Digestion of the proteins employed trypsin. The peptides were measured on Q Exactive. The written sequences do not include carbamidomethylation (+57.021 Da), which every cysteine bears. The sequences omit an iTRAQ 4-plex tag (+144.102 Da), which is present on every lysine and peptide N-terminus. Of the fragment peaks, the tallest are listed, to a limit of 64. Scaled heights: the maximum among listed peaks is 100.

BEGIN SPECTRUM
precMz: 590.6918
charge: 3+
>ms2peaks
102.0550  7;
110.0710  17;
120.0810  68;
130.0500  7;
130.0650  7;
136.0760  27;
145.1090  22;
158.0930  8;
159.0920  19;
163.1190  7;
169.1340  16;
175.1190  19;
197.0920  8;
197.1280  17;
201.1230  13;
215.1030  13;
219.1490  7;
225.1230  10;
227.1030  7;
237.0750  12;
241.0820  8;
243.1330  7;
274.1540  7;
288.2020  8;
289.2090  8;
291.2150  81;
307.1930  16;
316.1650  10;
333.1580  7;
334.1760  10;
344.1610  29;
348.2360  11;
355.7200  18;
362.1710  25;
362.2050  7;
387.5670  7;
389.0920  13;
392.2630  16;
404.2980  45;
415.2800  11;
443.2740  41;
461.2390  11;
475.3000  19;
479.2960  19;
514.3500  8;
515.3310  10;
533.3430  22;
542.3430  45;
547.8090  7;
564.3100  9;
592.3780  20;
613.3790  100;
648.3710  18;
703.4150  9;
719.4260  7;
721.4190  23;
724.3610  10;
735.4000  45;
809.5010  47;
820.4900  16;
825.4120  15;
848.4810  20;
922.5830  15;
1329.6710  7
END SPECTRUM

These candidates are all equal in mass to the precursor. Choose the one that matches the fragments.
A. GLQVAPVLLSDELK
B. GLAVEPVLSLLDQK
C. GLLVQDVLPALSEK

Answer: A
How many b and y ions does each candidate match? 11 for A, 1 for B and 1 for C.

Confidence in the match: near certain
Fragment ions:
y1: 291.2150
y2: 404.2980
y3: 533.3430
y4: 648.3710
y5: 735.4000
y6: 848.4810
b3: 443.2740
b4: 542.3430
b5: 613.3790
b7: 809.5010
b8: 922.5830
y3-H2O: 515.3310
y12-H2O²⁺: 719.4260
a3: 415.2800
a4: 514.3500
internal-PV-CO: 169.1340
internal-PV: 197.1280
internal-LS: 201.1230
internal-EL-H2O: 225.1230
internal-EL: 243.1330
E immonium: 102.0550
whole tag: 145.1090